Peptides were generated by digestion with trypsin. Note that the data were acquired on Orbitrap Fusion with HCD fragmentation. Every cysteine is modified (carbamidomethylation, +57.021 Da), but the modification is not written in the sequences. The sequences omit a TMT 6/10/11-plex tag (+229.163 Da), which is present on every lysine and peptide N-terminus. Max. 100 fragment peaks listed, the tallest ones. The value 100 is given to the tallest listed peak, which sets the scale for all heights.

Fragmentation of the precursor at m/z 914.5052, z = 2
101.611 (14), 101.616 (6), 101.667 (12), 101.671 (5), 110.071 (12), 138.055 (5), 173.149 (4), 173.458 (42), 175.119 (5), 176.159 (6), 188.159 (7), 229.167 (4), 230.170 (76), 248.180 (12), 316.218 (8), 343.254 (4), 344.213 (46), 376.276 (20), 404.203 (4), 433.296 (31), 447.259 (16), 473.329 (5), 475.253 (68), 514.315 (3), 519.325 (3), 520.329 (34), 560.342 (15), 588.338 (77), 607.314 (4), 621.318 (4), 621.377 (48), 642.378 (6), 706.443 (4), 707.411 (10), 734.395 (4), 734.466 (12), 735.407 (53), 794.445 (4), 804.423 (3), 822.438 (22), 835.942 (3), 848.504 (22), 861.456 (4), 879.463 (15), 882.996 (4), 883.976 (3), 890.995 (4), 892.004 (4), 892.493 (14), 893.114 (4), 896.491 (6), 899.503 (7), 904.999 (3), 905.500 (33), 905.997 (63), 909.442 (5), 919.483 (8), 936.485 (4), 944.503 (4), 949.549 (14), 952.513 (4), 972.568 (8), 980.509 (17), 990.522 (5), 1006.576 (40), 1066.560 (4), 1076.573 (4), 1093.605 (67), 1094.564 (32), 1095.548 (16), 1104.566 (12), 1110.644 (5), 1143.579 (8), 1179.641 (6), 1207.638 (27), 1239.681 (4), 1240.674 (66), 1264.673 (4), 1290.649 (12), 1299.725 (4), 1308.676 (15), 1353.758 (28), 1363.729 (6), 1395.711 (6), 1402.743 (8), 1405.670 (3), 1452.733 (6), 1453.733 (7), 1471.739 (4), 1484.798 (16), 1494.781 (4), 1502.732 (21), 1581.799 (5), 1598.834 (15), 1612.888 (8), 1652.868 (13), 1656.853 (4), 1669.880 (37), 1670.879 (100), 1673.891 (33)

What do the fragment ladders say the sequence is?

The neutral mass of the precursor (m/z 914.5052, 2+) is 1826.996 Da.

y ions, from the C-terminus, starting at water plus a proton (19.018):
y1 376.276: +357.258 = K(+229.16)
y2 433.296: +57.020 = G
y3 520.329: +87.033 = S
y4 621.377: +101.048 = T
y5 734.466: +113.089 = L/I
y6 848.504: +114.038 = N
y7 949.549: +101.045 = T
y8 1006.576: +57.027 = G
y9 1093.605: +87.029 = S
y10 1240.674: +147.069 = F
y11 1353.758: +113.084 = L/I
y12 1484.798: +131.040 = M
Beyond the last y ion, up to the whole peptide (MH+): 343.21 = N with the terminal +229.16

b ions in order from the N-terminus, measured from a proton (1.007):
b1 344.213: +343.206 = N with the terminal +229.16
b2 475.253: +131.040 = M
b3 588.338: +113.085 = L/I
b4 735.407: +147.069 = F
b5 822.438: +87.031 = S
b6 879.463: +57.025 = G
b7 980.509: +101.046 = T
b9 1207.638: +227.129 = a gap consistent with A + R, or L/I + N, or Q + V
b10 1308.676: +101.038 = T
b11 1395.711: +87.035 = S
b12 1452.733: +57.022 = G
Spacing between the final b ion and MH+ minus water: 357.26 = K(+229.16)

Peptide match NMLFSGTNITSGK; calc. mass 1826.997 Da. The steps do not tell L from I, so the letters chosen there are not shown by the ladders.

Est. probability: 99%
Ions assigned: intact tag (230.170), a(1) (316.218), b(1) (344.213), y(1) (376.276), y(2) (433.296), a(2) (447.259), b(2) (475.253), y(3) (520.329), a(3) (560.342), b(3) (588.338), y(4) (621.377), a(4) (707.411), y(12)-17(2+) (734.395), y(5) (734.466), b(4) (735.407), a(5) (794.445), b(5)-18 (804.423), b(5) (822.438), y(6) (848.504), b(6)-18 (861.456), b(6) (879.463), precursor-18(2+) (905.500), precursor-17(2+) (905.997), y(7) (949.549), a(7) (952.513), b(7) (980.509), y(8) (1006.576), y(9)-17 (1076.573), y(9) (1093.605), a(9) (1179.641), b(9) (1207.638), y(10) (1240.674), b(10) (1308.676), y(11) (1353.758), b(11) (1395.711), b(12) (1452.733), b(12) iso1 (1453.733), y(12) (1484.798)